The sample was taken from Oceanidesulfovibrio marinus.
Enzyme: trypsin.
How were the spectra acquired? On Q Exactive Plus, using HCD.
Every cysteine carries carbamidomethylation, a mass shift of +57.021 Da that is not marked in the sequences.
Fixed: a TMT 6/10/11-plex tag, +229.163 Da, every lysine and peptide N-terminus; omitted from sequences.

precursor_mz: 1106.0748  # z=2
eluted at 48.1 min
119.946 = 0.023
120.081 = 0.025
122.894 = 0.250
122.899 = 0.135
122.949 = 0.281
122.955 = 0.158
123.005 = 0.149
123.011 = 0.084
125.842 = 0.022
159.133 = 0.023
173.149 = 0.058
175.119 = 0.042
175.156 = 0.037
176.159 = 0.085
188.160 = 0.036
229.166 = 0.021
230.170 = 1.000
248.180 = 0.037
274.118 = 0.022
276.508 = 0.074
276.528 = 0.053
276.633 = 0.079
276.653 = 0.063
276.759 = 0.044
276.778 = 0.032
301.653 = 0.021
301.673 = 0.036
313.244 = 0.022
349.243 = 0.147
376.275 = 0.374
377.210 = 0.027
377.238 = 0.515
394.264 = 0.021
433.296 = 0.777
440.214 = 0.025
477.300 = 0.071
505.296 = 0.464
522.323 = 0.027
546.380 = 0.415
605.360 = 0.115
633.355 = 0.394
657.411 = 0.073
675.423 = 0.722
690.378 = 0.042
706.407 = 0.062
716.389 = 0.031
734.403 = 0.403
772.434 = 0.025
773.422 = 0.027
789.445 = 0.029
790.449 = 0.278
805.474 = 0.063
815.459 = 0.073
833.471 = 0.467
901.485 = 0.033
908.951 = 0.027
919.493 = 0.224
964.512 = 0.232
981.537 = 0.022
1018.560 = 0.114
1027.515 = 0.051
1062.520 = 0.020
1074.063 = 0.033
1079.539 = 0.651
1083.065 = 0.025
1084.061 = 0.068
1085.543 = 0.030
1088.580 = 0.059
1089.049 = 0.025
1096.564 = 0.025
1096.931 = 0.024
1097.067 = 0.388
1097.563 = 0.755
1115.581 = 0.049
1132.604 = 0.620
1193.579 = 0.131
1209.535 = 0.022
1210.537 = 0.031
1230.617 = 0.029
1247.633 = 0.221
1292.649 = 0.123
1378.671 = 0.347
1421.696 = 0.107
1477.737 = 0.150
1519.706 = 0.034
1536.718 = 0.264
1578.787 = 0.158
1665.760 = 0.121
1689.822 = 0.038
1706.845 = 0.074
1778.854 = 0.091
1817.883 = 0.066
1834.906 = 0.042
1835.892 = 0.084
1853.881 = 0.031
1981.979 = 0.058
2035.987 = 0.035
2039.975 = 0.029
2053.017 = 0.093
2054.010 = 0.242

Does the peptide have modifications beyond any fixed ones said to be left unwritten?
No.

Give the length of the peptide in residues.
A total of 15 residues.

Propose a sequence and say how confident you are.
FQQTVMDNVEDELGK (prob. 99%)

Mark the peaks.
120.081 (immonium F) | 230.170 (whole tag) | 349.243 (a1) | 376.275 (y1) | 377.238 (b1) | 433.296 (y2) | 477.300 (a2) | 505.296 (b2) | 546.380 (y3) | 605.360 (a3) | 633.355 (b3) | 657.411 (y4-H2O) | 675.423 (y4) | 706.407 (a4) | 716.389 (b4-H2O) | 734.403 (b4) | 772.434 (y5-H2O) | 773.422 (y5-NH3) | 790.449 (y5) | 805.474 (a5) | 815.459 (b5-H2O) | 833.471 (b5) | 901.485 (y6-H2O) | 908.951 (y14-H2O^2) | 919.493 (y6) | 964.512 (b6) | 1018.560 (y7) | 1062.520 (b7-NH3) | 1079.539 (b7) | 1097.067 (prec-H2O^2) | 1097.563 (prec-NH3^2) | 1115.581 (y8-NH3) | 1132.604 (y8) | 1193.579 (b8) | 1247.633 (y9) | 1292.649 (b9) | 1378.671 (y10) | 1421.696 (b10) | 1477.737 (y11) | 1536.718 (b11) | 1578.787 (y12) | 1665.760 (b12) | 1689.822 (y13-NH3) | 1706.845 (y13) | 1778.854 (b13) | 1834.906 (y14)

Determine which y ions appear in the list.
y1, y2, y3, y4, y5, y6, y7, y8, y9, y10, y11, y12, y13 and y14.

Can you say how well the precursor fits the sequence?
Expected m/z 1106.0720; deviation +2.5 ppm.